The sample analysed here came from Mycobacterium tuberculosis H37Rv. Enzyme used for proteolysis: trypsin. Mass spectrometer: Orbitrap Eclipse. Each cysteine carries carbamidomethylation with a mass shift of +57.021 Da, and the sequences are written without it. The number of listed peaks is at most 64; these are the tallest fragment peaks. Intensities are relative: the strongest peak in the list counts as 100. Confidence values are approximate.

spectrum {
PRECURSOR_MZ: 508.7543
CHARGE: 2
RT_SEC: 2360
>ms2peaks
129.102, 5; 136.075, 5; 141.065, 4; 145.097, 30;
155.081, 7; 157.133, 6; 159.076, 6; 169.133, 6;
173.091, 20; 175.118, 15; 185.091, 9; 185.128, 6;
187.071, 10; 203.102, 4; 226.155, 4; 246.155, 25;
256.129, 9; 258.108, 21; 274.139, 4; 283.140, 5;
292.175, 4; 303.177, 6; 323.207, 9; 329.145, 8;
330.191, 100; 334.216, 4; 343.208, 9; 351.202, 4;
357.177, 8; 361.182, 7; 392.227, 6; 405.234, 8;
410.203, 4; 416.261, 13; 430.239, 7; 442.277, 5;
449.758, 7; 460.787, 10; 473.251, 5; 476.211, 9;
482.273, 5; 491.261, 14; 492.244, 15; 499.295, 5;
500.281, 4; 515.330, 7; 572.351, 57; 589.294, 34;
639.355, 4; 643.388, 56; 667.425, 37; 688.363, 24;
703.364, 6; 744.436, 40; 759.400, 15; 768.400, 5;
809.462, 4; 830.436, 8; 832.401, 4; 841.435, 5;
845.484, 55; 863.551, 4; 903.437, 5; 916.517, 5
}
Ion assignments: 159.076 = a2+; 175.118 = y1+; 187.071 = b2+; 246.155 = y2+; 258.108 = b3+; 329.145 = b4+; 357.177 = internal-DAAV; 361.182 = y3+; 410.203 = b5-H2O+; 476.211 = y4+; 589.294 = y5+; 688.363 = y6+; 759.400 = y7+; 830.436 = y8+
Candidate sequences: {"ADAAVIDDAR": "firm, 99%"}
Modifications: none; Chemical formula: C41H69N13O17; Monoisotopic mass: 1015.4934 Da; Precursor error: +0.6 ppm; Share of listed intensity explained: 23%; Bonds covered: 8 of 9; Protein match: XshC-Cox1 family protein (Rv0376c, O53711); Position in protein: 152-161; Organism: Mycobacterium tuberculosis; Precursor neutral mass: 1015.494 Da
Likely also present: TATTAGVLQR (2+, m/z 509.29): 173.091 = b2+; 274.139 = b3+; 303.177 = y2+; 416.261 = y3+; 515.330 = y4+; 572.351 = y5+; 643.388 = y6+; 744.436 = y7+; 845.484 = y8+; 916.517 = y9+